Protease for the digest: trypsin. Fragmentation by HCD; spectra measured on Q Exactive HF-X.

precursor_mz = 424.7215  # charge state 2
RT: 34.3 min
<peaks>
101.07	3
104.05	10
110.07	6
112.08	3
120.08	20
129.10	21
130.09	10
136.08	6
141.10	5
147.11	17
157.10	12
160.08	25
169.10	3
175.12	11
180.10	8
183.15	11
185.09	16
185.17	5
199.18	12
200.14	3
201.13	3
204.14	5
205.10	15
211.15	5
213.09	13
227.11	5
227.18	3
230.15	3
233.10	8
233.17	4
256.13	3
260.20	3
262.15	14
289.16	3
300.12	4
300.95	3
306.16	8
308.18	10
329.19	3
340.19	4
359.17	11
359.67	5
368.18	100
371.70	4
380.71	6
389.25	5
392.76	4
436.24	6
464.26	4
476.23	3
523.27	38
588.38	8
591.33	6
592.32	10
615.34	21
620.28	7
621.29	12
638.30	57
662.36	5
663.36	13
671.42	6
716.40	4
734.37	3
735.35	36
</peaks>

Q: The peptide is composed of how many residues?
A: Length: 7 residues.

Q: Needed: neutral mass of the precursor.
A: The value is 847.428 Da, the product of (m/z − 1.00728) and 2.

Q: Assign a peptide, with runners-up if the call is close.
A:
1) LPDSFNR (prob. 0.99)

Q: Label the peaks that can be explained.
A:
175.12,y1
289.16,y2
436.24,y3
523.27,y4
638.30,y5
735.35,y6
368.18,y6(2+)
211.15,b2
620.28,y5-H2O
359.17,y6-H2O(2+)
359.67,y6-NH3(2+)
183.15,a2
185.09,int PD-CO
213.09,int PD
300.12,int PDS
120.08,Imm-F

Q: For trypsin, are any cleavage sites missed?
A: No.